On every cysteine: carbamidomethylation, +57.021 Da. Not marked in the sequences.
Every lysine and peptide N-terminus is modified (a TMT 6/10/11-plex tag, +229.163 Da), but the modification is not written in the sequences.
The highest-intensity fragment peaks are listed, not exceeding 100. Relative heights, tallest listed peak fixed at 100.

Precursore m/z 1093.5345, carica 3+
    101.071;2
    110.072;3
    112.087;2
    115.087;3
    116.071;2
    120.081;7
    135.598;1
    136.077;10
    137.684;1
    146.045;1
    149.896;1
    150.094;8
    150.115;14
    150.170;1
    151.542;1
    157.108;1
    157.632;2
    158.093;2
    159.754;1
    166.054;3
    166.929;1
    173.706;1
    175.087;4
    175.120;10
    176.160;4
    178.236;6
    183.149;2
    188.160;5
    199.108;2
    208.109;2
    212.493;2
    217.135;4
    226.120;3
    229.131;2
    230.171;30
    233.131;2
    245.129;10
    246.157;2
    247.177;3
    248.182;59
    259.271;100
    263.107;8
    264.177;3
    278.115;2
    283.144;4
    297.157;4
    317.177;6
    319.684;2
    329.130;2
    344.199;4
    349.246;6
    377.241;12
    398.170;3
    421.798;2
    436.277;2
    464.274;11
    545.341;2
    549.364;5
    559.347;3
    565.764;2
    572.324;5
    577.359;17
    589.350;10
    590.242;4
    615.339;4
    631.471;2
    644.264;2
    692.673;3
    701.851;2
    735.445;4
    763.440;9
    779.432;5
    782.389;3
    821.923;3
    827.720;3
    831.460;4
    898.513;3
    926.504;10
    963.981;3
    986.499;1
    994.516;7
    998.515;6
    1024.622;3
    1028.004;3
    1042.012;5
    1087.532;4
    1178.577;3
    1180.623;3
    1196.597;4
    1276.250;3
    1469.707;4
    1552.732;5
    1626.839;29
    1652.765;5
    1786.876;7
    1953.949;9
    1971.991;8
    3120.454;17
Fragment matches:
175.120,y1 +R
246.157,y2 +A
589.350,y5 +PFV
831.460,y7 +NQ
994.516,y8 +Y
1196.597,y9 +W(ox)
1652.765,y13
377.241,b1 +F
464.274,b2 +S
577.359,b3 +L
763.440,b4 +W
926.504,b5 +Y
615.339,b7^2 +FR
1626.839,b11
1786.876,b12 +C
1042.012,b15^2 +PAQ
1552.732,b23^2
157.108,y1-H2O
158.093,y1-NH3
229.131,y2-NH3
572.324,y5-NH3
559.347,b3-H2O
349.246,a1
436.277,a2
549.364,a3
735.445,a4
898.513,a5
1087.532,parent-H2O^3
283.144,int. PQG
297.157,int. PAQ
329.130,int. CPA
344.199,int. PFV
398.170,int. PQGD
101.071,imm(Q)
112.087,imm(R-NH3)
120.081,imm(F)
136.077,imm(Y)
230.171,intact tag
Candidate: FSLWYFRPQGDCPAQW(ox)YNQPFVAR
How sure: 0.90
Calculated monoisotopic mass: 3277.5759 Da
Bonds covered: 14 of 23
From protein: Cell wall hydrolase CwlJ (cwlJ, P42249)
Position in protein: 98-121
Neutral mass: 3277.582 Da
Order not shown by the fragments: F6-R7, P8-D11, P13-Q15, N18-Q19, P20-V22

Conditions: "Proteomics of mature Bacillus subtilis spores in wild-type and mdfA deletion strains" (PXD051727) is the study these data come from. The sample under study is from Bacillus subtilis PY79. Experimental condition: strain: PY79; material: mature spores; extract: high pH reversed-phase peptide fraction; fraction: 8. For digestion, trypsin was used. Instrument for these spectra: Orbitrap Fusion.